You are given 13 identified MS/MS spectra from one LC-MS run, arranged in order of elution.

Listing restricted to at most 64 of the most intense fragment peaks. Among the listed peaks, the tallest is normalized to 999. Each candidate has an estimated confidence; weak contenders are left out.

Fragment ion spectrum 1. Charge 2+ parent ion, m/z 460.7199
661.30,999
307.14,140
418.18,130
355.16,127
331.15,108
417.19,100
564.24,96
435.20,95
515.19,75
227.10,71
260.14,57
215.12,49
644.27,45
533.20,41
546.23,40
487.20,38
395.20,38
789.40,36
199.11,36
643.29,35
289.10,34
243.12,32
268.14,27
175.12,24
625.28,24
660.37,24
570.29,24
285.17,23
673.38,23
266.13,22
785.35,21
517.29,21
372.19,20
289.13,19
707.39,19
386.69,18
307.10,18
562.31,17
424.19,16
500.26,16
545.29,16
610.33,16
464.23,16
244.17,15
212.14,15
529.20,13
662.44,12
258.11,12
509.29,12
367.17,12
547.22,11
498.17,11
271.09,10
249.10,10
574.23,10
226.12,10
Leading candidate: MKPEQC[+57.0215]K
Reliability: 99%
Peak identities: int. PE-CO at 199.11, int. PE at 227.10, b2-NH3 at 243.12, int. EQ at 258.11, b2 at 260.14, int. QC[+57.0215] at 289.10, y2-H2O at 289.13, y2 at 307.14, y5^2+ at 331.15, int. PEQ at 355.16, y6-NH3^2+ at 386.69, y6^2+ at 395.20, y3-H2O at 417.19, y3-NH3 at 418.18, y3 at 435.20, int. PEQC[+57.0215] at 515.19, y4-H2O at 546.23, y4-NH3 at 547.22, y4 at 564.24, y5-H2O at 643.29, y5-NH3 at 644.27, y5 at 661.30, y6 at 789.40

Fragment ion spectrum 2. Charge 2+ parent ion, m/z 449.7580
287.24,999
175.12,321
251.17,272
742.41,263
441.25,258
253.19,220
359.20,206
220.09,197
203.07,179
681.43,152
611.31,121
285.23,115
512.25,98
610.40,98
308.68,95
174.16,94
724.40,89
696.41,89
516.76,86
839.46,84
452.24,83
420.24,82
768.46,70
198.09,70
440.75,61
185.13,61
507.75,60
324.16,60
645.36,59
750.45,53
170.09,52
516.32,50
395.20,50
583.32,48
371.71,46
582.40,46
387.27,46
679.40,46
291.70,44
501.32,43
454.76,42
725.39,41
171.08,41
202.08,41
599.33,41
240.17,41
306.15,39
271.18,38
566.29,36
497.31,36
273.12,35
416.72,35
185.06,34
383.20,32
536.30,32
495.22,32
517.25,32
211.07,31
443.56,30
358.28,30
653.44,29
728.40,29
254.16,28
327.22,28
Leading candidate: RPEEVLR
Reliability: 99%
Peak identities: y1 at 175.12, b2 at 254.16, y2-NH3 at 271.18, y6^2+ at 371.71, b3 at 383.20, y3 at 387.27, precursor-H2O^2+ at 440.75, precursor-NH3^2+ at 441.25, b4-NH3 at 495.22, b4 at 512.25, y4 at 516.32, a5 at 583.32, b5 at 611.31, y5 at 645.36, a6 at 696.41, b6 at 724.40, y6-NH3 at 725.39, y6 at 742.41

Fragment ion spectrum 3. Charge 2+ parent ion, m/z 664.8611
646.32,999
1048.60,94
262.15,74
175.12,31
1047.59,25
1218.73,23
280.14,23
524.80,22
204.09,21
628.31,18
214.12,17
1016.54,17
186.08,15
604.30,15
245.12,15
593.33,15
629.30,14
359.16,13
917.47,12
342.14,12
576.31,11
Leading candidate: VNVVEQEKIDR
Reliability: 90%
Peak identities: y1 at 175.12, b2 at 214.12, y7 at 917.47, y8 at 1016.54

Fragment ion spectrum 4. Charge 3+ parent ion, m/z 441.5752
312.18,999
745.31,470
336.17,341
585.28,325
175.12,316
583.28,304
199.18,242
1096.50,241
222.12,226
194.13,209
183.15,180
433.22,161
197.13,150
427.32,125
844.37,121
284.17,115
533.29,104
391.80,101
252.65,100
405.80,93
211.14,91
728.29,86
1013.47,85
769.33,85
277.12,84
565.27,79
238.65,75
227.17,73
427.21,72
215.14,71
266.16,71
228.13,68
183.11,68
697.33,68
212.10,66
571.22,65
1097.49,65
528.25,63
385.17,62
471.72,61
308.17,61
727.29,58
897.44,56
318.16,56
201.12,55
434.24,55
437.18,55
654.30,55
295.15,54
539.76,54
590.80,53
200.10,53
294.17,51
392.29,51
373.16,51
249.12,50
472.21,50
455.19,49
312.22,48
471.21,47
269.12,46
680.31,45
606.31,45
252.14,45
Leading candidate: IIQASLNPSDHK
Reliability: 90%
Peak identities: a2 at 199.18, y3^2+ at 200.10, b2 at 227.17, y2-H2O at 266.16, y2 at 284.17, y10-H2O^2+ at 539.76, y5-H2O at 565.27, y5 at 583.28, y6-NH3 at 680.31, y6 at 697.33, y8 at 897.44

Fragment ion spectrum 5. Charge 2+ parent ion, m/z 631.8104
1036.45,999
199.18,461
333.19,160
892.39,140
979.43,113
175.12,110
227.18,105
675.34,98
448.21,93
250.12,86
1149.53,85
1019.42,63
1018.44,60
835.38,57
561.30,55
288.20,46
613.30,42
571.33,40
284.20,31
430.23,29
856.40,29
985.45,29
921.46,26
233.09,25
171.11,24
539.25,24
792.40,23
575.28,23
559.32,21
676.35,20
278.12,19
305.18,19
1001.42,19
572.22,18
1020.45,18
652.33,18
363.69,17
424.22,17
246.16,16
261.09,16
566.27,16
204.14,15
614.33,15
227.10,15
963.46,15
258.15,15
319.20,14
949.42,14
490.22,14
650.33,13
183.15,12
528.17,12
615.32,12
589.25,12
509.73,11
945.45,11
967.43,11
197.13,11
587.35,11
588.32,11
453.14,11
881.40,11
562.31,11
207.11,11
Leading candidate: IIGSGC[+57.0215]NLDSAR
Reliability: 99%
Peak identities: int. IG at 171.11, y1 at 175.12, a2 at 199.18, b2 at 227.18, y2 at 246.16, int. IGS at 258.15, b3 at 284.20, y3 at 333.19, y4 at 448.21, y9^2+ at 490.22, y10-H2O^2+ at 509.73, y5 at 561.30, y11^2+ at 575.28, y6 at 675.34, y7 at 835.38, y8 at 892.39, y9 at 979.43, y10-H2O at 1018.44, y10-NH3 at 1019.42, y10 at 1036.45, y11 at 1149.53

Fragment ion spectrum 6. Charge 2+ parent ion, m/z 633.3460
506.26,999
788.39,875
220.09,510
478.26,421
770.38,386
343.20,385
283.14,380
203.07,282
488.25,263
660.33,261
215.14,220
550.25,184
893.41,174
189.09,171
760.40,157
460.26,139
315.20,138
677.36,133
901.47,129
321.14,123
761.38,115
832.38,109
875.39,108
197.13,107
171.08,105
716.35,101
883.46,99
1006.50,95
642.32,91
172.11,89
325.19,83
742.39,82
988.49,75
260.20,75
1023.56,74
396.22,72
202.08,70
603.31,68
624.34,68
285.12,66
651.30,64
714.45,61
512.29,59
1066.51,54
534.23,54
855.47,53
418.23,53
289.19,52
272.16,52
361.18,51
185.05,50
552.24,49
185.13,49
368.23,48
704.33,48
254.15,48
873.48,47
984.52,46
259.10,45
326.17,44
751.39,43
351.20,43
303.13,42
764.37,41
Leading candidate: ELGDHVQNLIK
Reliability: 90%
Peak identities: a2 at 215.14, y2 at 260.20, a3 at 272.16, y9^2+ at 512.29, b5-H2O at 534.23, b5 at 552.24, precursor-H2O^2+ at 624.34, y6 at 714.45, b8-H2O at 875.39, b8 at 893.41, b9-H2O at 988.49, b9 at 1006.50, y9 at 1023.56

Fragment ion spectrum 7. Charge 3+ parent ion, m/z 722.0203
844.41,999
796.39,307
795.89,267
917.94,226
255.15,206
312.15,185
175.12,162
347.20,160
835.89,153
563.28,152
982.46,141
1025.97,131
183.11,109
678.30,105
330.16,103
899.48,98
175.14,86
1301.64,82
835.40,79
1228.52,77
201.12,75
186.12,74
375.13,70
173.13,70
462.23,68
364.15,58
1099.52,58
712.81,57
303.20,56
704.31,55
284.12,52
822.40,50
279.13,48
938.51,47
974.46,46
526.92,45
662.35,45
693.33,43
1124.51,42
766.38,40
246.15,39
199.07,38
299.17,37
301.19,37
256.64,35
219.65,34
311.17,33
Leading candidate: LSEFPPNRVTGSGC[+57.0215]SLDTAR
Reliability: 99%
Peak identities: a2 at 173.13, y1 at 175.12, b2-H2O at 183.11, b2 at 201.12, y2 at 246.15, b3-H2O at 312.15, b3 at 330.16, y3 at 347.20, int. SEF at 364.15, y4 at 462.23, y6 at 662.35, y15^2+ at 795.89, y15^2+ 13C at 796.39, y16-H2O^2+ at 835.40, y16-NH3^2+ at 835.89, y16^2+ at 844.41, y17^2+ at 917.94, y18^2+ at 982.46, y19^2+ at 1025.97, y11 at 1124.51

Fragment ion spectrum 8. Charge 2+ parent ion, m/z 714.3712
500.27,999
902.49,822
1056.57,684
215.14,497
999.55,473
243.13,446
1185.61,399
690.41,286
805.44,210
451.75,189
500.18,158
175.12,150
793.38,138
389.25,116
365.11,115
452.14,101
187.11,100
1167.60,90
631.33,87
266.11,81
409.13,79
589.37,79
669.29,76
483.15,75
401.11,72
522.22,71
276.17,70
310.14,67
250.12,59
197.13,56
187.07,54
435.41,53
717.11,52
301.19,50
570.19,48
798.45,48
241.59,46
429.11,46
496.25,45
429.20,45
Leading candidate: LEEGPPDTTVLTR
Reliability: 99%
Peak identities: y1 at 175.12, int. EG at 187.07, a2 at 215.14, b2 at 243.13, y2 at 276.17, int. PPD at 310.14, y3 at 389.25, b4 at 429.20, y8^2+ at 451.75, y9^2+ at 500.27, y5 at 589.37, y6 at 690.41, y7 at 805.44, y8 at 902.49, y9 at 999.55, y10 at 1056.57, y11-H2O at 1167.60, y11 at 1185.61

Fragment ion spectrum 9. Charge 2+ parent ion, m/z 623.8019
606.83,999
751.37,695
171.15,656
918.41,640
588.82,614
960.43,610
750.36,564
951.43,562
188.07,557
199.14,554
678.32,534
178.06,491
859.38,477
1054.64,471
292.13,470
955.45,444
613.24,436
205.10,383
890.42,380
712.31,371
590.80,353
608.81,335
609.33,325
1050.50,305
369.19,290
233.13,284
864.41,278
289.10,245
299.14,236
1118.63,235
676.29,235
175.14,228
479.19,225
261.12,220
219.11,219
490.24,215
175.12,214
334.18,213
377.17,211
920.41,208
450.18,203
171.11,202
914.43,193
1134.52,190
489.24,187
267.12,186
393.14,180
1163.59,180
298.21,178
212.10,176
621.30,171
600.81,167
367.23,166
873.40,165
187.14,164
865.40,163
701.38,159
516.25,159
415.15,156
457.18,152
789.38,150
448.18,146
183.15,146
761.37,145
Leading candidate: LGYYPYIDDK
Reliability: 90%
Peak identities: b2 at 171.11, b3 at 334.18, y3 at 377.17, y4 at 490.24, y6 at 750.36

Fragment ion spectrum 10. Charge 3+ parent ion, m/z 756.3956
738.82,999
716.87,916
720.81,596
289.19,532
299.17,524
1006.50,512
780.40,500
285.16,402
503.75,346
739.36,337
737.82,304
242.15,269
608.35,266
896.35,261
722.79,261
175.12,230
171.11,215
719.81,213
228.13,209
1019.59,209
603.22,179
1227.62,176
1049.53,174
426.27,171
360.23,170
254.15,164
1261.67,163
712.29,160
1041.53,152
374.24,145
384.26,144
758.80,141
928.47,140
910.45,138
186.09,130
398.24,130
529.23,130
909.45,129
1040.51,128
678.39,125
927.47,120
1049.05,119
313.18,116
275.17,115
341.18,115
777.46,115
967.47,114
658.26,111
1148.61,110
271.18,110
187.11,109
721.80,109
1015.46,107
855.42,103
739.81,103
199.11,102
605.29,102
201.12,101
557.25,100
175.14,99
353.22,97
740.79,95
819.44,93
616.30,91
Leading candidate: AVGLISHVLEQNPEGDAAYRK
Reliability: 90%
Peak identities: b2 at 171.11, b3 at 228.13, y9^2+ at 503.75, y5 at 608.35, b7 at 678.39, b8 at 777.46, y7 at 780.40, y15-NH3^2+ at 855.42, y8 at 909.45, y8 13C at 910.45, y9 at 1006.50, b10 at 1019.59

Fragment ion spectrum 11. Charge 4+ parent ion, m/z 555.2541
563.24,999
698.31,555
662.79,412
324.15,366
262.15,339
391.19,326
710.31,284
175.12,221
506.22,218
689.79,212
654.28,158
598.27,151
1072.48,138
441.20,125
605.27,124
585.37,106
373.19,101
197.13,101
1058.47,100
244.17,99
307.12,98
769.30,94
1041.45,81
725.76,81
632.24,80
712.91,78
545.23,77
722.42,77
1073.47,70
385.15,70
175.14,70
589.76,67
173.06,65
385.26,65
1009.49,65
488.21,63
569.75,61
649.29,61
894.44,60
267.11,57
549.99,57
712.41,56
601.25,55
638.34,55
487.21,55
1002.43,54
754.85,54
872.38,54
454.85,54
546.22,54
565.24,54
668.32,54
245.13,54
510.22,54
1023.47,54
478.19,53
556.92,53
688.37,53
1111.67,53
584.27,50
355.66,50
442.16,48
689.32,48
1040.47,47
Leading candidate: WHYNEQSLHEALFGDESR
Reliability: 99%
Peak identities: int. GD at 173.06, y1 at 175.12, y2-NH3 at 245.13, y2 at 262.15, int. HE at 267.11, b2 at 324.15, y6^2+ at 355.66, y3-H2O at 373.19, y3 at 391.19, b3 at 487.21, y4-H2O at 488.21, y4 at 506.22, y5-H2O at 545.23, y5 at 563.24, b9-NH3^2+ at 589.76, b9^2+ at 598.27, b4 at 601.25, b10-NH3^2+ at 654.28, b10^2+ at 662.79, b11-NH3^2+ at 689.79, b11^2+ at 698.31, y6 at 710.31, b12^2+ at 754.85, y8 at 894.44, y9 at 1023.47, b8-NH3 at 1041.45, b8 at 1058.47

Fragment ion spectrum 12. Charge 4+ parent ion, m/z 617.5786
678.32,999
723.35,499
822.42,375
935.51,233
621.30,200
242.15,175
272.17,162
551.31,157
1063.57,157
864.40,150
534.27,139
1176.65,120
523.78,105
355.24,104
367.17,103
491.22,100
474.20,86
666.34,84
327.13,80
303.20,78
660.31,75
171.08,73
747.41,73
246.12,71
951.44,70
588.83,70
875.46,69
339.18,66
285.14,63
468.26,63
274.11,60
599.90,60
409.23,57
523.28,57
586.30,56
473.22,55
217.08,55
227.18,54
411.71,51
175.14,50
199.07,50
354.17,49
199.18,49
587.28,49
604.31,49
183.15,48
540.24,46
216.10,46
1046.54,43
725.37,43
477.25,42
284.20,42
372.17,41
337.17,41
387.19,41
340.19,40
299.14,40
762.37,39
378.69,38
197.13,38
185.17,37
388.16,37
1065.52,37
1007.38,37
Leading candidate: QSGAFLSTSEGLILQLVGDAAHPR
Reliability: 99%
Peak identities: b2-NH3 at 199.07, int. LI-CO at 199.18, b2 at 216.10, int. SE at 217.08, int. LI at 227.18, int. LQ at 242.15, y2 at 272.17, int. GLI at 284.20, b4-NH3 at 327.13, int. ILQ at 355.24, int. SEGL at 387.19, y3 at 409.23, y8^2+ at 411.71, y9^2+ at 468.26, b5-H2O at 473.22, b5-NH3 at 474.20, b5 at 491.22, y10-H2O^2+ at 523.28, y10-NH3^2+ at 523.78, y5-NH3 at 534.27, y5 at 551.31, b6-H2O at 586.30, b6-NH3 at 587.28, y11^2+ at 588.83, b6 at 604.31, y6 at 666.34, y7 at 723.35, y8 at 822.42, y9 at 935.51, y10-NH3 at 1046.54, y10 at 1063.57, y11 at 1176.65

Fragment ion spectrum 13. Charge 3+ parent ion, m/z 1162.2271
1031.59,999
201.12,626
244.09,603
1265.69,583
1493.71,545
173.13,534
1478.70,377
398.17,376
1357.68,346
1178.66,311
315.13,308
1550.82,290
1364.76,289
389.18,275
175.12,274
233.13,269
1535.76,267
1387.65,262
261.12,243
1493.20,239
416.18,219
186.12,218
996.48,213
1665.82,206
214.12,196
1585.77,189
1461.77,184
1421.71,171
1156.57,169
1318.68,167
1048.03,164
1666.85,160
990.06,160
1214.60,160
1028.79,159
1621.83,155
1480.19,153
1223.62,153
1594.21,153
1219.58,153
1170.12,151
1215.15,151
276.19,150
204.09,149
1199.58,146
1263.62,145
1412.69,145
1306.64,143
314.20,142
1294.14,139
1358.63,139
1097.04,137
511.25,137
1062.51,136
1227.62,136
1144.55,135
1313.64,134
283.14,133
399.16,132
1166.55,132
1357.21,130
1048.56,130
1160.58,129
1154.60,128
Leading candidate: DQATIDQTFQELDADKDGEVSFPEFVSLLAR
Reliability: 90%
Peak identities: int. SL-CO at 173.13, y1 at 175.12, int. SL at 201.12, b2 at 244.09, int. SLL at 314.20, b3 at 315.13, b4-H2O at 398.17, b4 at 416.18, b5-H2O at 511.25, y9 at 1031.59, y19^2+ at 1048.03, y21-NH3^2+ at 1160.58, y10 at 1178.66, y11 at 1265.69, y23^2+ at 1306.64, y12 at 1364.76, y25-NH3^2+ at 1412.69, y26^2+ at 1478.70, y14 at 1550.82, y28^2+ at 1585.77

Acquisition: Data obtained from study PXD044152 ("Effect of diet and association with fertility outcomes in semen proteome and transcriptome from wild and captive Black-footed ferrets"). Sample from Mustela nigripes. Sample details: material: semen (pooled by diet group); method: C18 nanoLC 60 min, Orbitrap Exploris 480, data-dependent acquisition. Proteins were proteolysed with trypsin.